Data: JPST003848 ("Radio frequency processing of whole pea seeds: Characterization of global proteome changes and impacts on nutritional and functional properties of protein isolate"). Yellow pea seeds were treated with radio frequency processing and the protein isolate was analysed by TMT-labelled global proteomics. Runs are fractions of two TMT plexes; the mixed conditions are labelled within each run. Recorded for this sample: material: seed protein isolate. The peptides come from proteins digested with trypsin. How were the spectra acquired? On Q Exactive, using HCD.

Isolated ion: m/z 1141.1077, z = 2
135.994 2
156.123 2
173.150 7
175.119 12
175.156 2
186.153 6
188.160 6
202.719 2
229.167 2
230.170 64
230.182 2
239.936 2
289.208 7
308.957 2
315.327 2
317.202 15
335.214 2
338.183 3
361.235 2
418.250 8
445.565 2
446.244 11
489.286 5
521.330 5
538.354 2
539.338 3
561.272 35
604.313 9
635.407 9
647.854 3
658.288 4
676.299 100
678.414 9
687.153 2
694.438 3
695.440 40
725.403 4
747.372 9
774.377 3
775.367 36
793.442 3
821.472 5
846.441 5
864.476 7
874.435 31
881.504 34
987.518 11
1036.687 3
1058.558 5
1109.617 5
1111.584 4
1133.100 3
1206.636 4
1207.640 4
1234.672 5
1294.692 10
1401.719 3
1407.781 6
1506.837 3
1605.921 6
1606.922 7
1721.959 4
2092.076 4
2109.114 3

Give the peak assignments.
- 175.119: y1+
- 230.170: tag ion
- 289.208: a1+
- 317.202: b1+
- 338.183: y2+
- 418.250: a2+
- 446.244: b2+
- 521.330: K(tmt)Y internal
- 561.272: b3+
- 647.854: y9++
- 658.288: b4-H2O+
- 676.299: b4+
- 678.414: y3-NH3+
- 695.440: y3+
- 747.372: a5+
- 775.367: b5+
- 793.442: y4-NH3+
- 846.441: a6+
- 864.476: y5-NH3+
- 874.435: b6+
- 881.504: y5+
- 987.518: b7+
- 1058.558: b8+
- 1109.617: y7+
- 1206.636: y8-NH3+
- 1207.640: y8-NH3+ isotope
- 1294.692: y9+
- 1407.781: y10+
- 1506.837: y11+
- 1605.921: y12+
- 1606.922: y12+ isotope

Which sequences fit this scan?
#1 (tmt)-SEDDVVIANLDADK(tmt)YR | secure

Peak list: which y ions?
y1, y2, y3, y5, y7, y9, y10, y11 and y12.

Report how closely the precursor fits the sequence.
Referenced to the computed m/z of 1141.1074, the error is +0.2 ppm.

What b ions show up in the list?
b1, b2, b3, b4, b5, b6, b7 and b8.